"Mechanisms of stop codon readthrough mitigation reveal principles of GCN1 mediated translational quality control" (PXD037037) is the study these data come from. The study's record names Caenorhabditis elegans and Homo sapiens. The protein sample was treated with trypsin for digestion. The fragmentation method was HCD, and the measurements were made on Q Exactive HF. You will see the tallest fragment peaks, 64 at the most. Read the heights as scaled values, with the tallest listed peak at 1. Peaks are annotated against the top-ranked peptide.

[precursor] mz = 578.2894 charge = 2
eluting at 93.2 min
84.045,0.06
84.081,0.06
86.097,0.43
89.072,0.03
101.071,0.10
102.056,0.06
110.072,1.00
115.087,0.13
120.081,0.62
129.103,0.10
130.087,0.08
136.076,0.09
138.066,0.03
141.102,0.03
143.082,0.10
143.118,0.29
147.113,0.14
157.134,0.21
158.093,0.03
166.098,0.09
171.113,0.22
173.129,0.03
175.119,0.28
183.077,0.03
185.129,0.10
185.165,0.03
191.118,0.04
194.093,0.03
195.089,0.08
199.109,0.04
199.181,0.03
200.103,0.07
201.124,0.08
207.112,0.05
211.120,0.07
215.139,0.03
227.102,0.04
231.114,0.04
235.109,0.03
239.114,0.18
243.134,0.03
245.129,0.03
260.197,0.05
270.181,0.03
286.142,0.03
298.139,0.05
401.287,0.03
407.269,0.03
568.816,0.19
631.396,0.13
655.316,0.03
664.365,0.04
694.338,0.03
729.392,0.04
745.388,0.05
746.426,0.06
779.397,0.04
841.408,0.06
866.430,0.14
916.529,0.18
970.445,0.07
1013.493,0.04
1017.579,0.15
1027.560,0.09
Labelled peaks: {"147.113": "y1 +K", "260.197": "y2 +L", "407.269": "y3 +F", "664.365": "y5 +EQ", "779.397": "y6 +D", "866.430": "y7 +S", "1013.493": "y8 +F", "143.082": "b2 +AA", "129.103": "y1-18", "130.087": "y1-17", "115.087": "a2", "84.045": "imm. E-18", "84.081": "imm. K-17", "86.097": "imm. L/I", "101.071": "imm. Q", "102.056": "imm. E", "120.081": "imm. F"}
Peptide call: AAFSDEQFLK
Assignment confidence: high, 99%
Modified residues: none | Calculated monoisotopic mass: 1154.5608 Da | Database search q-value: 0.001 | Precursor neutral mass: 1154.564 Da | Residues the ladder does not order: E6-Q7
Likely co-fragmented peptide: HTGIDMVIIR (2+, m/z 577.82): y1 175.119, b2 239.114, y3 401.287, y5 631.396, y6 746.426, y8 916.529, y9 1017.579